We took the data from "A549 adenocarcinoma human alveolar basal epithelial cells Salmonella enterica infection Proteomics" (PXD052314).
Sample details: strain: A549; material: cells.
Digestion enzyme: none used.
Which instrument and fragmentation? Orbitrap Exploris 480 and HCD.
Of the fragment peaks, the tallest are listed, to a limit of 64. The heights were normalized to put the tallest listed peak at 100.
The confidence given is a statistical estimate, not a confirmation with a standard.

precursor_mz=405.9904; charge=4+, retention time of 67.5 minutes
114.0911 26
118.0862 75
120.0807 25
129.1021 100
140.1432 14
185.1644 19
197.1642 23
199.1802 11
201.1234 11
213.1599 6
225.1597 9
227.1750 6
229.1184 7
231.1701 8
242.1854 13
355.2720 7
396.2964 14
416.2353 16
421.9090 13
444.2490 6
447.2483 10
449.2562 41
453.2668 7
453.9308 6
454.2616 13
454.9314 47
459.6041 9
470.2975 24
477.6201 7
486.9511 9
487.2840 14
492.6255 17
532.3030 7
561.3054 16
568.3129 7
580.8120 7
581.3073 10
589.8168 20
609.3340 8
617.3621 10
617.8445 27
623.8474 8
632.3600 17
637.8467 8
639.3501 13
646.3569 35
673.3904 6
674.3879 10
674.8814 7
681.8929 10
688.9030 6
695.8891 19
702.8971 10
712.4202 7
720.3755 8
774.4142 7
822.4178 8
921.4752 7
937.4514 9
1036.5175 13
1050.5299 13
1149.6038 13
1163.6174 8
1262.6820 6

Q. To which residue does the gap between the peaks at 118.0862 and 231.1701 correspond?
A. The residue mass of leucine or isoleucine (L/I) is 113.0841, which matches the gap of 113.0839.

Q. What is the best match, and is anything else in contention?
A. KLLDFCKSKDIVLV
Est. probability: 99%

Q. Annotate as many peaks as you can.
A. 118.0862 (y1), 646.3569 (b11 2+), 120.0807 (imm F), 470.2975 (b4), 589.8168 (b10 2+), 695.8891 (b12 2+), 242.1854 (b2), 581.3073 (b10-NH3 2+), 617.3621 (b5), 225.1597 (b2-NH3), 720.3755 (b6), 231.1701 (y2), 637.8467 (b11-NH3 2+), 453.2668 (b4-NH3), 532.3030 (b9 2+), 580.8120 (b10-H2O 2+), 355.2720 (b3), 213.1599 (y2-H2O)

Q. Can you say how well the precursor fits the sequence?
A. Taking 405.9903 as the calculated m/z, the error equals +0.3 ppm.

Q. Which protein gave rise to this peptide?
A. Aldo-keto reductase family 1 member C1 (AKR1C1, Q04828, Homo sapiens), residues 201 to 214; the same sequence is also encoded elsewhere (other genes: 3).